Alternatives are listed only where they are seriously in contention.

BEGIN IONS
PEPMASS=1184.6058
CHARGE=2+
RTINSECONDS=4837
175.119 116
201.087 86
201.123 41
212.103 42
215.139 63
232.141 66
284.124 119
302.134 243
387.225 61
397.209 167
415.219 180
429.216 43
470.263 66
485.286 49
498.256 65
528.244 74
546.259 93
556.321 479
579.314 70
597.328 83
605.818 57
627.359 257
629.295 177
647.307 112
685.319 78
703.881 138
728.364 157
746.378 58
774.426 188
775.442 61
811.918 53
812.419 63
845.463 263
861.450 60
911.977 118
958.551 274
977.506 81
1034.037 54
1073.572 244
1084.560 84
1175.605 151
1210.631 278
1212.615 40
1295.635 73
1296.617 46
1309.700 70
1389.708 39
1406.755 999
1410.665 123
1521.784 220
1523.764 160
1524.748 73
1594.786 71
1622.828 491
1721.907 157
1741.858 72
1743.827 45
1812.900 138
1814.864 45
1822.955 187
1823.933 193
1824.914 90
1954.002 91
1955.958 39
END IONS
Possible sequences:
#1 AETLMTVTDPVHDIAFAPNLGR (prob. 99%)
Monoisotopic mass: 2367.1893 Da
Precursor mass error: +3.3 ppm
Matched intensity: 85%
Backbone bonds with an ion: 18 of 21
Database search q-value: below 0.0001
From protein: Nucleoporin SEH1 (Seh1l, Q8R2U0)
Residues: 212-233
Taxon: Mus musculus
Precursor neutral mass: 2367.197 Da
Order not shown by the fragments: A1-E2, P18-L20
Assigned peaks: 175.119 (y1), 232.141 (y2), 556.321 (y5), 627.359 (y6), 774.426 (y7), 845.463 (y8), 958.551 (y9), 1073.572 (y10), 1210.631 (y11), 605.818 (y11++), 1309.700 (y12), 1406.755 (y13), 703.881 (y13++), 1521.784 (y14), 1622.828 (y15), 811.918 (y15++), 1721.907 (y16), 861.450 (y16++), 1822.955 (y17), 911.977 (y17++), 1954.002 (y18), 977.506 (y18++), 1034.037 (y19++), 1084.560 (y20++), 201.087 (b2), 302.134 (b3), 415.219 (b4), 546.259 (b5), 647.307 (b6), 746.378 (b7), 1295.635 (b12), 1410.665 (b13), 1594.786 (b15), 1741.858 (b16), 1812.900 (b17), 284.124 (b3-H2O), 397.209 (b4-H2O), 528.244 (b5-H2O), 629.295 (b6-H2O), 728.364 (b7-H2O), 387.225 (a4), 1175.605 (precursor-H2O++), 201.123 (internal TV), 212.103 (internal PN), 215.139 (internal TL), 812.419 (y15++ 13C)

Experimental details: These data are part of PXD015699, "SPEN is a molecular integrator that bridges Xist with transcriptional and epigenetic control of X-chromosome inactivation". Sample: Mus musculus. Conditions of this sample: material: nuclear extract; extract: GFP-trap immunoprecipitate. Peptides were produced with trypsin as the protease. Spectra were acquired by HCD fragmentation; the instrument was Q Exactive HF-X.